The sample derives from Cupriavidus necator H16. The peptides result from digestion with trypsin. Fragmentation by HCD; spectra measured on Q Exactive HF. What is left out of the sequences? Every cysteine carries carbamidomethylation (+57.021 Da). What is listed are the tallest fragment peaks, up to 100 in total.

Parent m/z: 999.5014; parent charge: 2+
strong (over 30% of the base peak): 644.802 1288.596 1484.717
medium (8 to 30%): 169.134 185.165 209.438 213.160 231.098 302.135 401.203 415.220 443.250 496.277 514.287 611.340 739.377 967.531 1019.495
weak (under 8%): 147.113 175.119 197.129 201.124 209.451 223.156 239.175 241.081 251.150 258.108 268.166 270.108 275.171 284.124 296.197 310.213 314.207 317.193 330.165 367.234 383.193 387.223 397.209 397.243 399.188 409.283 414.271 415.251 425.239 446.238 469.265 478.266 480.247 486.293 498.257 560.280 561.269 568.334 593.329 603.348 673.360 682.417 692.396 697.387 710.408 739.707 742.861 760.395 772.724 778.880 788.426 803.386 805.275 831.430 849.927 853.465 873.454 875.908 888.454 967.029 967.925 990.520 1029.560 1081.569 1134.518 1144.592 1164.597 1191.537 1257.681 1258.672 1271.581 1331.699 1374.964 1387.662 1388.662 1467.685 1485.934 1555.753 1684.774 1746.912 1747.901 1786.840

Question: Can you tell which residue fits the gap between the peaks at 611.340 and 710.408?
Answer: The observed gap, 99.068, agrees with the residue mass of valine (V), 99.068.

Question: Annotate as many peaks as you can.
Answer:
y1 +R	175.12
y3 +AA	317.19
y4 +E	446.24
y5 +N	560.28
y6 +I	673.36
y7 +S	760.40
y8 +A	831.43
y9 +G	888.45
y10 +M	1019.50
y11 +D	1134.52
y12 +G	1191.54
y13 +P	1288.60
y13++	644.80
y14 +V	1387.66
y15 +P	1484.72
y15++	742.86
y16 +A	1555.75
b2 +LV	213.16
b3 +T	314.21
b4 +E	443.25
b5 +A	514.29
b6 +P	611.34
b7 +V	710.41
y15-NH3	1467.69
b3-H2O	296.20
b4-H2O	425.24
b5-H2O	496.28
b6-H2O	593.33
b7-H2O	692.40
a2	185.17
a5	486.29
a7	682.42
internal PV-CO	169.13
internal PV	197.13
internal VT	201.12
internal TE	231.10
internal APV	268.17
internal PGD	270.11
internal TEA-H2O	284.12
internal TEA	302.14
internal VTE	330.17
internal EAPV	397.21
internal TEAP	399.19
internal VTEA	401.20
y14 isotope	1388.66

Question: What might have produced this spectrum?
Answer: LVTEAPVPGDMGASINEAAR
Posterior probability: 99%

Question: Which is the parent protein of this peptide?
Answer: Universal stress protein (H16_A3519, Q0K5Z3), residues 90 to 109.

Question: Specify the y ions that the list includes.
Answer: y1, y3, y4, y5, y6, y7, y8, y9, y10, y11, y12, y13, y14, y15 and y16.